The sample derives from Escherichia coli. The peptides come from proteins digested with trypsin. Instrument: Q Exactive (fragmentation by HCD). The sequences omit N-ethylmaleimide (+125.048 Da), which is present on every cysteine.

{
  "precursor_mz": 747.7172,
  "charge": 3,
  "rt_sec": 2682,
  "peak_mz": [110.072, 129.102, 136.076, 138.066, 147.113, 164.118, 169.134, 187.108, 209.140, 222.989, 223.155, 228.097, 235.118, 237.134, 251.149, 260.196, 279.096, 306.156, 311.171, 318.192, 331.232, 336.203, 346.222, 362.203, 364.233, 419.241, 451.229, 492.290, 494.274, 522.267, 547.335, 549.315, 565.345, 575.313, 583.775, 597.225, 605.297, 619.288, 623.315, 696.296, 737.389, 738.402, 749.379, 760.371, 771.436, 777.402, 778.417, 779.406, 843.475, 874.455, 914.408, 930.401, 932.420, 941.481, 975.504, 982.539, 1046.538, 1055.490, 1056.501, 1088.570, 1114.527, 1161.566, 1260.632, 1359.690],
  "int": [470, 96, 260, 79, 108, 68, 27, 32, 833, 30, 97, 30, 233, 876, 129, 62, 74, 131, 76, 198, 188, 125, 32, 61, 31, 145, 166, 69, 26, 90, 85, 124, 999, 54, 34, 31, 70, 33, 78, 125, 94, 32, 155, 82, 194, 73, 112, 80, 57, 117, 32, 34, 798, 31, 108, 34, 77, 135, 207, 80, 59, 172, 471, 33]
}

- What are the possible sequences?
  #1 HIIQGPMYDVSGTAPVNVTNK, 0.99

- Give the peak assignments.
  147.113 (y1), 362.203 (y3), 575.313 (y5), 771.436 (y7), 251.149 (b2), 364.233 (b3), 492.290 (b4), 549.315 (b5), 777.402 (b7), 1055.490 (b9), 129.102 (y1-H2O), 982.539 (y10-H2O), 346.222 (b3-H2O), 760.371 (b7-NH3), 223.155 (a2), 311.171 (int PVN), 110.072 (immonium H), 136.076 (immonium Y)